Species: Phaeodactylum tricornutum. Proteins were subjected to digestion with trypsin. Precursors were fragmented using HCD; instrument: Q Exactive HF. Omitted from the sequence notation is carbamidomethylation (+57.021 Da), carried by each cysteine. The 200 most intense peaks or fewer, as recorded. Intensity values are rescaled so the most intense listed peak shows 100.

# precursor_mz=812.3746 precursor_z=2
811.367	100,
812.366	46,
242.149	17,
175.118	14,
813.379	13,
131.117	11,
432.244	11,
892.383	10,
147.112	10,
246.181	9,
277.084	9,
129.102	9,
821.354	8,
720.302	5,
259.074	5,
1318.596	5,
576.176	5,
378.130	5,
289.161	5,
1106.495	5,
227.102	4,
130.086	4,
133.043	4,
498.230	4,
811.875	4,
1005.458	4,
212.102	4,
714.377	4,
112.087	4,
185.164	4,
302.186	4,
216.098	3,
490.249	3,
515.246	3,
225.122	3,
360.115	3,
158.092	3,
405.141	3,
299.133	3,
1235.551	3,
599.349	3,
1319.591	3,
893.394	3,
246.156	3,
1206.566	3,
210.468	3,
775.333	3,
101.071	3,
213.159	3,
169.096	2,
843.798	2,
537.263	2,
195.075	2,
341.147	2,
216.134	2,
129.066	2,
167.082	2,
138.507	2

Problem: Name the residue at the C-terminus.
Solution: K (lysine).

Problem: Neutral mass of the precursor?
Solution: The value is 1622.735 Da, the product of (m/z − 1.00728) and 2.

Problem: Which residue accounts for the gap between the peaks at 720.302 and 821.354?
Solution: The distance between the peaks is 101.052, which fits the residue mass of threonine (T), 101.048.

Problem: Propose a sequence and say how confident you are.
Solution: LQM(+15.99)ETLATDDEDVK [99%]

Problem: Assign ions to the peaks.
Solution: {"242.15": "b2", "892.38": "y8", "147.11": "y1", "246.18": "y2", "129.10": "y1-H2O", "821.35": "y7", "720.30": "y6", "1318.60": "y12-CH4SO", "378.13": "int(M(+15.99)ET)", "130.09": "y1-NH3", "1005.46": "y9", "490.25": "y4", "225.12": "b2-NH3", "405.14": "int(QM(+15.99)E)", "1235.55": "y11", "1319.59": "y12-CH4SO isotope", "893.39": "y8 isotope", "101.07": "imm Q"}

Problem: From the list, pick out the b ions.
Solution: b2.